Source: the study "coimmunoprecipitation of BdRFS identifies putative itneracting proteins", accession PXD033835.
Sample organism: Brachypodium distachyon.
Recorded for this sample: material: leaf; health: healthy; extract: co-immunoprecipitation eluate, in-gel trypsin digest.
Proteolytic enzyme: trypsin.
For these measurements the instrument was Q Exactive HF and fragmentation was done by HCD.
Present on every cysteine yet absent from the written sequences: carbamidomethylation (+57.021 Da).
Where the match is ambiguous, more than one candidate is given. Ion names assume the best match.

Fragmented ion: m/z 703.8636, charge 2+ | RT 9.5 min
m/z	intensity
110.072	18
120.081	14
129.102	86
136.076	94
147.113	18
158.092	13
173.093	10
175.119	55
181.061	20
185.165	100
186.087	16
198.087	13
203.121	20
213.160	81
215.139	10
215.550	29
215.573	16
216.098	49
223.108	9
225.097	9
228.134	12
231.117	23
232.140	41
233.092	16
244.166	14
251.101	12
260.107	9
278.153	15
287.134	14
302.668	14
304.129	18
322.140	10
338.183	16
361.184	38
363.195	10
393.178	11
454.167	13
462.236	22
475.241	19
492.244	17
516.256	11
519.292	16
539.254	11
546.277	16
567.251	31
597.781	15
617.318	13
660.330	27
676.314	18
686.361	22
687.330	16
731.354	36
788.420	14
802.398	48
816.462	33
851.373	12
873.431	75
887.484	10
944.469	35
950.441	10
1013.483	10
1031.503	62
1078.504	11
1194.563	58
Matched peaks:
| m/z | ion |
|---|---|
| 110.07 | H immonium |
| 136.08 | Y immonium |
| 158.09 | y1-NH3 |
| 175.12 | y1 |
| 185.17 | a2 |
| 186.09 | AN internal |
| 213.16 | b2 |
| 223.11 | YS-CO internal |
| 233.09 | YS-H2O internal |
| 251.10 | YS internal |
| 304.13 | YSA-H2O internal |
| 322.14 | YSA internal |
| 338.18 | y2 |
| 393.18 | YSAA internal |
| 475.24 | y3 |
| 516.26 | y10 2+ |
| 546.28 | y4 |
| 597.78 | y11 2+ |
| 617.32 | y5 |
| 731.35 | y6 |
| 802.40 | y7 |
| 873.43 | y8 |
| 944.47 | y9 |
| 1013.48 | y10-H2O |
| 1031.50 | y10 |
| 1194.56 | y11 |
Possible sequences: {"LVYSAAANAAHYR": "near certain"}
Calculated monoisotopic mass: 1405.7102 Da
Precursor error: +1.7 ppm
Intensity explained: 53%
Observed mass: 1405.713 Da
Order not fixed by the main ion series: L1-V2